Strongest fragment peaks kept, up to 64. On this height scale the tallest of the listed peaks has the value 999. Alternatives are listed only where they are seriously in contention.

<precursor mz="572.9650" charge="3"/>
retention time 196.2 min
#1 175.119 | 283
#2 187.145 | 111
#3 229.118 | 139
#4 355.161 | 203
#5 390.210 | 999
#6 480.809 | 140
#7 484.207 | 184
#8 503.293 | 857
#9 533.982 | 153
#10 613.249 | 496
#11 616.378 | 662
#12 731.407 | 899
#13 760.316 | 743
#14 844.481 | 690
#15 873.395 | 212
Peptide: PAGEEEFLLDLITNR
Reliability: 99%
PTMs: none
Elemental formula: C76H121N19O26
Theoretical neutral mass: 1715.8730 Da
Error: +0.1 ppm
Matched intensity: 94%
Backbone bonds with an ion: 10 of 14
Protein: Aconitate hydratase B (acnB, Q9I2V5)
Position in protein: 38-52
Neutral mass: 1715.873 Da
Specificity: one end was not made by the enzyme
Labelled peaks: y1 (175.119) | internal LD (229.118) | b4 (355.161) | y3 (390.210) | b5 (484.207) | y4 (503.293) | b6 (613.249) | y5 (616.378) | y6 (731.407) | b7 (760.316) | y7 (844.481) | b8 (873.395)

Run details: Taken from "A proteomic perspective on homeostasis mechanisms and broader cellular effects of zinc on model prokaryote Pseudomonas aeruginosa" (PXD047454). The sample was prepared from Pseudomonas aeruginosa PAO1. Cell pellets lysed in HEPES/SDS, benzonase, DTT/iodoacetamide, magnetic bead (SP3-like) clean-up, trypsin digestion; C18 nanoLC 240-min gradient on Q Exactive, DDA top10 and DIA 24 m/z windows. The peptides result from digestion with trypsin. Instrument for these spectra: Q Exactive.